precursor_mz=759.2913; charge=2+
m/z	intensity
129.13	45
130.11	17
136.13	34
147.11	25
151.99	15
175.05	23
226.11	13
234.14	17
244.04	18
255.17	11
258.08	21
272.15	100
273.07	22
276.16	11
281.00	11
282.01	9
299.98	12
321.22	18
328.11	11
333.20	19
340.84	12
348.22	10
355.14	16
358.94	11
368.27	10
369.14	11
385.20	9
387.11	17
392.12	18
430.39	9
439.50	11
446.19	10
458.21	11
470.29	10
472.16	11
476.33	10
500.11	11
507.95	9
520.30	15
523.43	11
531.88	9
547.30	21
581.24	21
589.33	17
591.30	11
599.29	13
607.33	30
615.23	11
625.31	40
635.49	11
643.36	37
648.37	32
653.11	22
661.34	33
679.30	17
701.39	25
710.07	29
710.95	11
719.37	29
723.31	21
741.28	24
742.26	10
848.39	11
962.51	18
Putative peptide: DSDS[Phospho]ANEAGAQASSK [0.60] or DS[Phospho]DSANEAGAQASSK [0.40]
The doubt is over which residue is modified.
Neutral mass: 1516.568 Da
Peak assignments for the leading candidate: y1-H2O at 129.13, y7 at 648.37, y8 at 719.37, y8-H2O or b7-H3PO4 at 701.39, y1 at 147.11, a2 at 175.05, b6-NH3 at 653.11, y10 at 962.51, y3 at 321.22, y4 at 392.12, y2 at 234.14, b4-H3PO4 at 387.11, y5 at 520.30, y9 at 848.39, y6 at 591.30, b5-H3PO4 at 458.21

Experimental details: Organism of origin: Mus musculus. The instrument in this experiment was Orbitrap Fusion Lumos. Low-resolution MS/MS; allow 0.5 m/z on fragment masses.